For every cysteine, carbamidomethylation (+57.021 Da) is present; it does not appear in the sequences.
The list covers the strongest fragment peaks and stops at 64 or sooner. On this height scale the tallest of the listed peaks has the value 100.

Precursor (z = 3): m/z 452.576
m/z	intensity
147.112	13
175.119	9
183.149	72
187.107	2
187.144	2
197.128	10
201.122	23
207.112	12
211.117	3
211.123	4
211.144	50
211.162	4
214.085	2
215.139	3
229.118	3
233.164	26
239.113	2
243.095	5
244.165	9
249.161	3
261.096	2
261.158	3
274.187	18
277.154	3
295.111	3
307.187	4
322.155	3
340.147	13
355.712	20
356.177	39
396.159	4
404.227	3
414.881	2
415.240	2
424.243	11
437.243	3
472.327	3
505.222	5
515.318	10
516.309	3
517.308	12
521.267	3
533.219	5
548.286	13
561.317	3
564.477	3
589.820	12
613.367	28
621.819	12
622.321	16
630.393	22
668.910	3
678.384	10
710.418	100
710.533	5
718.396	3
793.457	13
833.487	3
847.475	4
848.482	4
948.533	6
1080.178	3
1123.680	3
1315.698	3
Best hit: LFM(+15.99)THPPLEVR (0.99)
PTMs: oxidation on M3; Molecular formula: C62H98N16O16S; Theoretical neutral mass: 1354.7067 Da; Explained intensity: 43%; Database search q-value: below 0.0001; Source protein: Protease HtpX homolog (htpX, A0A150WFF2); Protein positions: 280-290; Species: Bdellovibrio bacteriovorus
Labelled peaks: y1 175.119 | a2 233.164 | b2 261.158 | y2 274.187 | y5++ 307.187 | y6++ 355.712 | internal FM(+15.99)T 396.159 | y10+++ 414.881 | y7-H2O++ 415.240 | y7++ 424.243 | y4 516.309 | internal FM(+15.99)TH 533.219 | y9++ 548.286 | y10-CH4SO++ 589.820 | y5 613.367 | y10++ 621.819 | y10++ isotope 622.321 | y6 710.418 | y7 847.475 | y7 isotope 848.482 | y8 948.533

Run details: Protein digestion was performed with trypsin. Ions fragmented via HCD.